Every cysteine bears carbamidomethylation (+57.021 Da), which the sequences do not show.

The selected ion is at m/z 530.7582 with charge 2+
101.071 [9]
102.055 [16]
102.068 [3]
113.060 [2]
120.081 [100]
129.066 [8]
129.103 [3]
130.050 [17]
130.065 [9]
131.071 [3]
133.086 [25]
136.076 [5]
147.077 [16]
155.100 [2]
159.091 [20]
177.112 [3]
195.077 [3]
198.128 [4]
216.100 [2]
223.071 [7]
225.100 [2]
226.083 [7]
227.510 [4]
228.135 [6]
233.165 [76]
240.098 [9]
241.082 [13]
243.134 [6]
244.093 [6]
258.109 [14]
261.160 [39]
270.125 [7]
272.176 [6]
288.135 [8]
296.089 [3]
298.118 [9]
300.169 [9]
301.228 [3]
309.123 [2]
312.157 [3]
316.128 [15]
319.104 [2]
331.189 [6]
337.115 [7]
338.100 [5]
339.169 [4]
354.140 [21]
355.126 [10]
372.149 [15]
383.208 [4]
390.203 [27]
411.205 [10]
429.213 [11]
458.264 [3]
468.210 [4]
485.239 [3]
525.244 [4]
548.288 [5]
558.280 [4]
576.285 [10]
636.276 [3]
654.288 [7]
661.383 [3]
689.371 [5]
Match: FLEWLNE[Dehydrated]Q
Probability: 0.90
PTMs: dehydration on E7
Elemental formula: C51H69N11O14
Monoisotopic mass: 1059.5025 Da
Error: -0.7 ppm
Share of listed intensity explained: 80%
Bond coverage: 6 of 7
Protein match: Cytochrome c oxidase subunit 2 (COX2, P00410)
Taxon: Saccharomyces cerevisiae
Measured neutral mass: 1059.502 Da
Order not shown by the fragments: F1-L2
What each peak is:
| m/z | ion |
|---|---|
| 101.07 | imm Q |
| 102.06 | imm E |
| 120.08 | imm F |
| 129.07 | y1-H2O |
| 130.05 | y1-NH3 |
| 147.08 | y1 |
| 159.09 | imm W |
| 226.08 | internal NE[Dehydrated] |
| 228.14 | internal LN |
| 233.17 | a2 |
| 240.10 | y2-H2O |
| 241.08 | y2-NH3 |
| 243.13 | internal LE |
| 258.11 | y2 |
| 261.16 | b2 |
| 272.18 | internal WL-CO |
| 288.14 | internal EW-CO |
| 298.12 | internal EW-H2O |
| 300.17 | internal WL |
| 316.13 | internal EW |
| 339.17 | internal LNE[Dehydrated] |
| 354.14 | y3-H2O |
| 355.13 | y3-NH3 |
| 372.15 | y3 |
| 390.20 | b3 |
| 411.21 | internal LEW-H2O |
| 429.21 | internal LEW |
| 468.21 | y4-NH3 |
| 485.24 | y4 |
| 525.24 | internal WLNE[Dehydrated] |
| 548.29 | a4 |
| 558.28 | b4-H2O |
| 576.29 | b4 |
| 654.29 | y5-NH3 |
| 689.37 | b5 |

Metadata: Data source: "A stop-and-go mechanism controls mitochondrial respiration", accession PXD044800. Species sampled: Saccharomyces cerevisiae. Recorded for this sample: material: mitochondria. enzyme=trypsin. The instrument was Orbitrap Exploris 480.